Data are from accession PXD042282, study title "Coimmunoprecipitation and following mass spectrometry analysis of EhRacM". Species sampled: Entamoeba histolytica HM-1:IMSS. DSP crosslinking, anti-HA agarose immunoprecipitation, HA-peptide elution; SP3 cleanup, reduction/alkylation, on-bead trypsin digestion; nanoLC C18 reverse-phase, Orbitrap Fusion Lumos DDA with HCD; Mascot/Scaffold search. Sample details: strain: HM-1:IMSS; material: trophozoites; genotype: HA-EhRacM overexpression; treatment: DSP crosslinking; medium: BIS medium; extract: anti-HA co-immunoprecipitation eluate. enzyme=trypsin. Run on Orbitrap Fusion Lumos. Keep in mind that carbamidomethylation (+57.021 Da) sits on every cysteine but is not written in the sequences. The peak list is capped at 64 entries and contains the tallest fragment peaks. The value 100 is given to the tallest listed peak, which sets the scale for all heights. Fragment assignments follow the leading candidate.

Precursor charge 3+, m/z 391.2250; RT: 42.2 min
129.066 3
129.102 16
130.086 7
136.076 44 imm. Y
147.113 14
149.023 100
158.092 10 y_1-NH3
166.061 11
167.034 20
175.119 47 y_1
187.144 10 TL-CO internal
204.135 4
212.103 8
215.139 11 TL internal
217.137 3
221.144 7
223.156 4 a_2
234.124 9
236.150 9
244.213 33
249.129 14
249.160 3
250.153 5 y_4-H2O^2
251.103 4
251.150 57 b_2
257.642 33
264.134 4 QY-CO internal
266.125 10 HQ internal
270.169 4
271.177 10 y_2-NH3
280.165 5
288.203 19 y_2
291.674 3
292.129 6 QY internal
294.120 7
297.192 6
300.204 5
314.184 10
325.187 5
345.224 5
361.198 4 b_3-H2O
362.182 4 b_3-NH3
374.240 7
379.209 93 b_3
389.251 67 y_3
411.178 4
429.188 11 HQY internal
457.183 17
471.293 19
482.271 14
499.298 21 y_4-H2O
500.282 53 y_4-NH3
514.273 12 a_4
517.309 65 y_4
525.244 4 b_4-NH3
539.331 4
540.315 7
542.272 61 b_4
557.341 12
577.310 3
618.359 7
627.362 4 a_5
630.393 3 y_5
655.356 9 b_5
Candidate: IHQYLQTLR
Confidence: almost certain, 99%
Modifications: none
Error: +1.9 ppm
Explained intensity: 60%
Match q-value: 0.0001
Protein match: p-glycoprotein 6, putative (EHI_081130, B1N3U1)
Protein's organism: Entamoeba histolytica
Measured neutral mass: 1170.653 Da
Order taken from the database: I1-H2